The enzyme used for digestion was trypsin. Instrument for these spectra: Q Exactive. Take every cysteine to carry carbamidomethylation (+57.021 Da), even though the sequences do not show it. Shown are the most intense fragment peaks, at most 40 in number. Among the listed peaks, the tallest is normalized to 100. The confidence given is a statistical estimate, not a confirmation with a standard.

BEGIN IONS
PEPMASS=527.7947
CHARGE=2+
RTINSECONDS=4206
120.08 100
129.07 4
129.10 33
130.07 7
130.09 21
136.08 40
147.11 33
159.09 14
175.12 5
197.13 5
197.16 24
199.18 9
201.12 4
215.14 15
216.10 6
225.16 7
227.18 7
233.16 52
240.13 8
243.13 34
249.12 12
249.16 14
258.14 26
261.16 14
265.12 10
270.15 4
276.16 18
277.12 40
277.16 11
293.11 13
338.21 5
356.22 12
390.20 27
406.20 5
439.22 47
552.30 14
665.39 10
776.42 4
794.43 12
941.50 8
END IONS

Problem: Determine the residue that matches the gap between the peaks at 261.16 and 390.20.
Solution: The observed gap, 129.04, agrees with the residue mass of glutamate (E), 129.04.

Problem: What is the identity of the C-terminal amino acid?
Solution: Lysine [K].

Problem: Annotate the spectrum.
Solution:
ion	m/z
y1+ +K	147.11
y2+ +E	276.16
y3+ +Y	439.22
y4+ +I	552.30
y5+ +L	665.39
y6+ +E	794.43
y7+ +F	941.50
b2+ +IF	261.16
b3+ +E	390.20
y1-H2O+	129.10
y1-NH3+	130.09
y2-H2O+	258.14
y6-H2O+	776.42
a2+	233.16
int. LI-CO	199.18
int. EL-CO	215.14
int. LI	227.18
int. EL	243.13
int. FE-CO	249.12
int. IY-CO	249.16
int. YE-CO	265.12
int. FE	277.12
int. IY	277.16
int. YE	293.11
int. ELI-H2O	338.21
int. ELI	356.22
int. IYE	406.20
immonium F	120.08
immonium Y	136.08

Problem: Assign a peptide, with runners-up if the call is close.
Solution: IFELIYEK
ID confidence: 99%
Runners-up: none found

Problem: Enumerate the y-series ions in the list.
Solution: y1, y2, y3, y4, y5, y6 and y7.

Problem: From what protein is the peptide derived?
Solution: DHH superfamily protein (TDE_2122, Q73KU5), residues 26 to 33.

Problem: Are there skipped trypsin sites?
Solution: None.

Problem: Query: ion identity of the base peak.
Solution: The peak at m/z 120.08 is immonium F: the immonium ion of phenylalanine.